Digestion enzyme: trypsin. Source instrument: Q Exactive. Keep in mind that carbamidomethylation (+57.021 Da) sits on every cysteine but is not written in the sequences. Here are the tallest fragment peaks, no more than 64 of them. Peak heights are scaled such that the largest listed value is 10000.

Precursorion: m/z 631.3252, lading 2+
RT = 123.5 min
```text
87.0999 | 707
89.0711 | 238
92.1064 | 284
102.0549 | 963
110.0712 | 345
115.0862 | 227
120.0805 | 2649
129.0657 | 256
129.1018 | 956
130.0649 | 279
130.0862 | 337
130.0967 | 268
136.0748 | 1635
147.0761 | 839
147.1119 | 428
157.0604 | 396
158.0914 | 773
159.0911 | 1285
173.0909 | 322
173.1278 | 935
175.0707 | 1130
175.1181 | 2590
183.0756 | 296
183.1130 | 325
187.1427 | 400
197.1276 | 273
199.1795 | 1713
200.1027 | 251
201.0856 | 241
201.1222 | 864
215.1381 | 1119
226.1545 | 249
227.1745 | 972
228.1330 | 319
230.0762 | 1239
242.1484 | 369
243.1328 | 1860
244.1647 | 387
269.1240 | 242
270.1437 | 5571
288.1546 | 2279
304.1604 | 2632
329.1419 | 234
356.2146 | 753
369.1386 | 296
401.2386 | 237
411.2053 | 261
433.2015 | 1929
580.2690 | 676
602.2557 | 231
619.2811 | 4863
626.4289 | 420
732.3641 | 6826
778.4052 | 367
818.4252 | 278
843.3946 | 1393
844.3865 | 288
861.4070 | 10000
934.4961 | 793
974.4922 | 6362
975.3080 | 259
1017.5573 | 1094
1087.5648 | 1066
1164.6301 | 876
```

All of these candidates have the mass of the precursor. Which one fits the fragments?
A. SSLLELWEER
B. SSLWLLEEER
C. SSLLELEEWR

Select A (SSLLELWEER). b and y ions that find a matching peak: 11 for A, 7 for B and 9 for C.

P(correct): 99%
What each peak is: 102.0549 is imm E; 147.0761 is a2; 157.0604 is b2-H2O; 158.0914 is y1-NH3; 159.0911 is imm W; 173.1278 is internal-SL-CO; 175.0707 is b2; 175.1181 is y1; 183.1130 is internal-SL-H2O; 199.1795 is internal-LL-CO; 201.1222 is internal-SL; 215.1381 is internal-LE-CO; 227.1745 is internal-LL; 243.1328 is internal-LE; 270.1437 is b3-H2O; 288.1546 is b3; 304.1604 is y2; 356.2146 is internal-LLE; 401.2386 is b4; 433.2015 is y3; 602.2557 is y4-NH3; 619.2811 is y4; 732.3641 is y5; 843.3946 is y6-H2O; 844.3865 is y6-NH3; 861.4070 is y6; 974.4922 is y7; 1087.5648 is y8